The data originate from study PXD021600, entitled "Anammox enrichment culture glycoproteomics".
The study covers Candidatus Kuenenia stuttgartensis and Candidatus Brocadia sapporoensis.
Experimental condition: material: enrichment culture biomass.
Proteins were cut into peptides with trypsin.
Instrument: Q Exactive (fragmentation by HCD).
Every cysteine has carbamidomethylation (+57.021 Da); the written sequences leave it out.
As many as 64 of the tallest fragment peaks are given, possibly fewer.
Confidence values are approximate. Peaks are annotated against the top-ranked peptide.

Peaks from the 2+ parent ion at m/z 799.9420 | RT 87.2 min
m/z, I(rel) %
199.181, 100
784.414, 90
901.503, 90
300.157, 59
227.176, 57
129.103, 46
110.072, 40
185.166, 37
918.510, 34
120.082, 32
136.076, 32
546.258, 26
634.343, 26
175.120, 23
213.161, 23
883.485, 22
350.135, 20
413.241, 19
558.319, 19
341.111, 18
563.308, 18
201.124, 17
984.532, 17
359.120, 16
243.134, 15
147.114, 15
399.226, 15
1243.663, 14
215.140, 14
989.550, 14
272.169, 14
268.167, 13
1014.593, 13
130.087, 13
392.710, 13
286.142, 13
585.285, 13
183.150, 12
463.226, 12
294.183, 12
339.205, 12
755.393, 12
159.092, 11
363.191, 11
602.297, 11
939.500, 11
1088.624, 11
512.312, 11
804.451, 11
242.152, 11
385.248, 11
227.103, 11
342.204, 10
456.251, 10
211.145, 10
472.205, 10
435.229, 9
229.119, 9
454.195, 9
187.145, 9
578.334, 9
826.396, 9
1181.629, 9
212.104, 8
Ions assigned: y1 at 147.114; y3 at 363.191; y5 at 563.308; y6 at 634.343; y8 at 804.451; y9 at 901.503; y10 at 1014.593; y13 at 1243.663; b2 at 227.176; b4 at 413.241; b6 at 585.285; y1-H2O at 129.103; y1-NH3 at 130.087; y9-H2O at 883.485; a2 at 199.181; a4 at 385.248; internal GIA at 242.152; internal LPG at 268.167; internal GDL at 286.142; internal PGIA at 339.205; internal EGGD at 359.120
Potential peptides:
- LLEGGDLPGIASLTDK, 0.99
Precursor mass error: +8.2 ppm | Cleavages seen: 10 of 15 | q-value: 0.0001 | Protein: Phosphoglycerate kinase (Pgk, Q1PZ80) | Protein positions: 380-395 | Organism: Kuenenia stuttgartiensis | Order not fixed by the main ion series: G5-D6, G9-I10, S12-L13, T14-D15
Probably co-isolated: ADLIVVAPATANFIGK [z=2] - b3 at 300.157; b5 at 512.312; y5 at 578.334; y9 at 918.510; y10 at 989.550